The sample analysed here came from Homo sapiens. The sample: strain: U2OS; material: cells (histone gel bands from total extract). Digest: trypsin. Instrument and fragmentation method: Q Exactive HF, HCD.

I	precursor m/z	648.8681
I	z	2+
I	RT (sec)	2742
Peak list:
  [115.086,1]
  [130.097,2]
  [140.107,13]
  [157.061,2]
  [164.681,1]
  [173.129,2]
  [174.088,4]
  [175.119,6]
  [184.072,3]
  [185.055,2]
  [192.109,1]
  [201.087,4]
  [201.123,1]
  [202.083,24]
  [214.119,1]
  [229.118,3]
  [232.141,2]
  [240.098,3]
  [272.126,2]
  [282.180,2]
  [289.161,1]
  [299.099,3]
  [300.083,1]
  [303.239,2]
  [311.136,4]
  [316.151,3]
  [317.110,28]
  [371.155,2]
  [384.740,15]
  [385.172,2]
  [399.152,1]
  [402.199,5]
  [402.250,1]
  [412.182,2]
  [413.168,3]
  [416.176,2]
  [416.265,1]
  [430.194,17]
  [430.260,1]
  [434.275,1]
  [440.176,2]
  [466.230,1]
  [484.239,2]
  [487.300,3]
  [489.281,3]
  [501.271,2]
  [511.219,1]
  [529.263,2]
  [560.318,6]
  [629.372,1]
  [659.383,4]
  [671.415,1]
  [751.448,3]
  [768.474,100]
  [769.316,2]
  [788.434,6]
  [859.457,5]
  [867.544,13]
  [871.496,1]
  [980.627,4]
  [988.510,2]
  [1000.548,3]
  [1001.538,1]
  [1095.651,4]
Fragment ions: 175.119 (y1), 232.141 (y2), 416.265 (y3), 487.300 (y4), 671.415 (y5), 768.474 (y6), 384.740 (y6++), 867.544 (y7), 434.275 (y7++), 980.627 (y8), 1095.651 (y9), 202.083 (b2), 317.110 (b3), 430.194 (b4), 529.263 (b5), 751.448 (y6-NH3), 184.072 (b2-H2O), 185.055 (b2-NH3), 299.099 (b3-H2O), 300.083 (b3-NH3), 412.182 (b4-H2O), 413.168 (b4-NH3), 174.088 (a2), 402.199 (a4), 501.271 (a5), 201.123 (int DL-CO), 229.118 (int DL), 282.180 (int PK(+56.03)), 316.151 (int SDL)
Peptide candidates:
1) NSDLVPK(+56.03)AK(+56.03)GR - 90%
Chemical formula: C56H97N17O18; Theoretical neutral mass: 1295.7197 Da; Matched intensity: 74%; Cleavages seen: 9 of 10; Order taken from the database: N1-S2